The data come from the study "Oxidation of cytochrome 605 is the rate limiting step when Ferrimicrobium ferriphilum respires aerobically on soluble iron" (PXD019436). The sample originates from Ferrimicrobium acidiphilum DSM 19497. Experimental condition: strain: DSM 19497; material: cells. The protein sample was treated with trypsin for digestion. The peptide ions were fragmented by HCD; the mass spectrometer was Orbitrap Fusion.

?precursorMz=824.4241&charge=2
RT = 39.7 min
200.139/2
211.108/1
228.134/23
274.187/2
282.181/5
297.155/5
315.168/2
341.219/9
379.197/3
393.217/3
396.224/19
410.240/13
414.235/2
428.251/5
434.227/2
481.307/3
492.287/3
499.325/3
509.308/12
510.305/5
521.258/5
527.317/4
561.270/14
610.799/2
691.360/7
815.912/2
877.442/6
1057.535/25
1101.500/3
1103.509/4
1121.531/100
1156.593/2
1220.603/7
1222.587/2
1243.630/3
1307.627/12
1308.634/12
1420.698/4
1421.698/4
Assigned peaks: y4 = 434.227, y5 +S = 521.258, y7 +GL = 691.360, y8 +W = 877.442, y10 +PM[Oxidation] = 1121.531, y10++ = 561.270, y11 +V = 1220.603, y11++ = 610.799, y12 +S = 1307.627, y13 +L = 1420.698, b2 +LN = 228.134, b3 +L = 341.219, b4 +S = 428.251, b5 +V = 527.317, y10-CH4SO = 1057.535, y10-H2O = 1103.509, y11-CH4SO = 1156.593, y12-CH4SO = 1243.630, b2-NH3 = 211.108, b4-H2O = 410.240, b5-H2O = 509.308, a2 = 200.139, a5 = 499.325, parent-NH3++ = 815.912, internal-NLS-H2O = 297.155, internal-NLS = 315.168, internal-NLSV = 414.235, y12 13C = 1308.634, y13 13C = 1421.698
Shortlist:
* LNLSVPM[Oxidation]WGLSGTEK, probability 0.90
* LNLSVP[Oxidation]MWGLSGTEK, probability 0.05
Calculated monoisotopic mass: 1646.8338 Da
Error: -0.1 ppm
Matched intensity: 86%
Bonds covered: 8 of 14
Taxon: Ferrimicrobium acidiphilum
Precursor neutral mass: 1646.834 Da
Termini: one end was not made by the enzyme